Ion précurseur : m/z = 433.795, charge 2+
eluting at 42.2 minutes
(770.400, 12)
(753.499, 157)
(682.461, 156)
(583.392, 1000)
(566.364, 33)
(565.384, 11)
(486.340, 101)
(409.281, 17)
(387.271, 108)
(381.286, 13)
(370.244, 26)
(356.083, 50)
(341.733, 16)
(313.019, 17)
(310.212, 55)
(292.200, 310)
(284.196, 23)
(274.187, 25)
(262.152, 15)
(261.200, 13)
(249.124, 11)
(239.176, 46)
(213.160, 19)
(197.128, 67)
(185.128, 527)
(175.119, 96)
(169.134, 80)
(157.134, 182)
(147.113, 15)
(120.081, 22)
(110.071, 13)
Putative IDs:
1. IAVPVLVR (near certain)
Molecular formula: C41H75N11O9
Calculated mass: 865.5749 Da
Bonds covered: 7 of 7
Marked peaks: [(157.134, "a2"), (169.134, "int(VP-CO)"), (175.119, "y1"), (185.128, "b2"), (197.128, "int(VP)"), (213.160, "int(VL)"), (274.187, "y2"), (284.196, "b3"), (292.200, "y5++"), (310.212, "int(PVL)"), (341.733, "y6++"), (370.244, "y3-NH3"), (387.271, "y3"), (409.281, "int(VPVL)"), (486.340, "y4"), (566.364, "y5-NH3"), (583.392, "y5"), (682.461, "y6"), (753.499, "y7")]

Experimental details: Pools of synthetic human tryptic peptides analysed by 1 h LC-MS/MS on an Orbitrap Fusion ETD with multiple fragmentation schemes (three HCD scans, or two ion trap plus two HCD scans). Conditions of this sample: run type: standard. Fragmented by HCD. These are synthetic peptides, not a digest.